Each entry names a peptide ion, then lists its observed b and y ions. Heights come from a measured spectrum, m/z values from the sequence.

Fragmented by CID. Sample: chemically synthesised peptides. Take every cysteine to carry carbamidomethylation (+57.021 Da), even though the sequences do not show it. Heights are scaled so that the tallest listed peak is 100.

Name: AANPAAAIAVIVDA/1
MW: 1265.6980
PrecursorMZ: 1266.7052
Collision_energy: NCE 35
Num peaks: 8
567.289 1 b7
680.373 12 b8
751.410 17 b9
850.478 65 b10
963.562 100 b11
1010.588 4 y11
1062.631 88 b12
1177.658 27 b13

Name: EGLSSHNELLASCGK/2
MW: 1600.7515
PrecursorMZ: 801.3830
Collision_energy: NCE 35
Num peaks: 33
300.155 1 b3
364.165 25 y3
387.187 1 b4
439.226 1 y8++
451.197 80 y4
484.228 2 b9++
496.247 1 y9++
522.234 87 y5
564.777 43 y10++
576.288 4 b11++
608.293 21 y11++
611.278 20 b6
619.804 2 b12++
635.318 57 y6
651.809 67 y12++
699.820 100 b13++
708.351 32 y13++
725.321 12 b7
728.330 7 b14++
736.862 57 y14++
748.402 47 y7
854.364 19 b8
877.445 33 y8
967.448 29 b9
991.488 80 y9
1080.532 54 b10
1128.547 47 y10
1151.569 53 b11
1215.579 35 y11
1238.601 15 b12
1302.611 16 y12
1398.632 39 b13
1455.653 9 b14

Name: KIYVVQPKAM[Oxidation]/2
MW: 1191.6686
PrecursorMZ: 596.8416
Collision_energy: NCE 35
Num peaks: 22
237.090 6 y2
242.186 12 b2
365.185 8 y3
394.720 3 y7++
405.250 12 b3
414.753 2 b7++
462.238 100 y4
476.252 12 y8++
478.800 3 b8++
504.318 26 b4
514.319 18 b9++
532.794 9 y9++
590.297 8 y5
603.386 17 b5
689.365 65 y6
731.445 38 b6
788.433 37 y7
828.498 3 b7
951.497 83 y8
956.593 11 b8
1027.630 5 b9
1064.581 38 y9

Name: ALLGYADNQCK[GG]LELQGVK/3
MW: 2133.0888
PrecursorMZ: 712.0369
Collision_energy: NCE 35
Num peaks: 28
298.213 6 b3
303.203 3 y3
355.234 4 b4
431.261 1 y4
514.809 7 y8++
518.297 7 b5
544.345 4 y5
589.334 6 b6
594.824 7 y9++
673.388 14 y6
674.819 11 b11++
704.361 4 b7
715.875 1 y11++
731.361 3 b12++
773.388 17 y12++
786.472 9 y7
795.883 4 b13++
808.907 27 y13++
818.404 1 b8
852.425 3 b14++
890.438 39 y14++
916.454 6 b15++
918.949 59 y15++
944.965 4 b16++
946.463 10 b9
975.491 100 y16++
994.499 7 b17++
1188.641 1 y9